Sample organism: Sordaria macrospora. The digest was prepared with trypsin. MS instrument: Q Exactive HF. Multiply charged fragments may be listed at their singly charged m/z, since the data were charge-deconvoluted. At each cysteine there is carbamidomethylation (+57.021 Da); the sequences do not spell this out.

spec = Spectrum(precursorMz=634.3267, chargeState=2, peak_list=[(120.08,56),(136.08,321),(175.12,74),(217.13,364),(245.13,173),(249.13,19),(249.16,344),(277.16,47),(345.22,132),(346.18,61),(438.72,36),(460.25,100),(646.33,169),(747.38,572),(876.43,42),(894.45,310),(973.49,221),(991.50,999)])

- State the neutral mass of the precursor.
  1266.639 Da [(m/z − 1.00728) × 2].

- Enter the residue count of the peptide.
  10 residues in total.

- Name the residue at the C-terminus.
  Arginine (R)

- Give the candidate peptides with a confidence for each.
  LYPFTWDAVR
ID confidence: 0.99

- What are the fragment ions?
  991.50 (y8), 747.38 (y6), 217.13 (internal-PF-28), 249.16 (a2), 136.08 (imm. Y), 894.45 (y7), 973.49 (y8-18), 245.13 (internal-PF), 646.33 (y5), 345.22 (y3), 460.25 (y4), 175.12 (y1), 346.18 (internal-PFT), 120.08 (imm. F), 277.16 (b2), 876.43 (y7-18), 438.72 (y7-18^2+), 249.13 (internal-FT)

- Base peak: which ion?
  The ion y8 accounts for m/z 991.50: the last 8 residues (PFTWDAVR), charge 1+.

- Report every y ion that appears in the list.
  y1, y3, y4, y5, y6, y7 and y8.

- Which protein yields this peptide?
  Maltose/maltodextrin-binding periplasmic protein (malE, P0AEX9, Escherichia coli), residues 115 to 124.